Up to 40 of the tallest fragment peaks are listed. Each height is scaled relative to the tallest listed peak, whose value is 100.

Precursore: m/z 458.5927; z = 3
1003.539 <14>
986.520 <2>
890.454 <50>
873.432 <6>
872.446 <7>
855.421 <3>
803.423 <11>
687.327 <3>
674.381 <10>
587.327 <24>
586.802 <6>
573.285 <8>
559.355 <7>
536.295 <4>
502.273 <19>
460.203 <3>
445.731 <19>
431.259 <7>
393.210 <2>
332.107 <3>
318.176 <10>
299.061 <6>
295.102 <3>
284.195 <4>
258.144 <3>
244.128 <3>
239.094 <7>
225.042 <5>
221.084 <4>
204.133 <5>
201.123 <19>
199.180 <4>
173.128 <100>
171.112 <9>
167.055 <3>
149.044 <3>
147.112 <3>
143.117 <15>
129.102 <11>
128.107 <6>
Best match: TVGLISEDKINGK (prob. 99%)
Mods: none
Formula: C59H104N16O21
Theoretical neutral mass: 1372.7562 Da
Error: +0.1 ppm
Share of listed intensity explained: 85%
Bonds covered: 11 of 12
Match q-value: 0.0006
Protein match: Aldehyde-alcohol dehydrogenase (SS50377_16326, K7R8N2)
Position in protein: 90-102
Species: Spironucleus salmonicida
Interpreted peaks: y1 at 147.112, y2 at 204.133, y3 at 318.176, y4 at 431.259, y5 at 559.355, y6 at 674.381, y7 at 803.423, y8 at 890.454, y8^2+ at 445.731, y9 at 1003.539, y9^2+ at 502.273, y11^2+ at 587.327, b2 at 201.123, b3 at 258.144, y1-18 at 129.102, y7-18^2+ at 393.210, y8-18 at 872.446, y8-17 at 873.432, y9-17 at 986.520, a2 at 173.128, internal GL-28 at 143.117, internal GL at 171.112, internal DK at 244.128, internal GLI at 284.195, internal SED at 332.107, internal SEDK at 460.203

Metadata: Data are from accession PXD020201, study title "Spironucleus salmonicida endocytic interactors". Species: Spironucleus salmonicida. Cleaved with trypsin. The spectra were recorded on Orbitrap Fusion Lumos.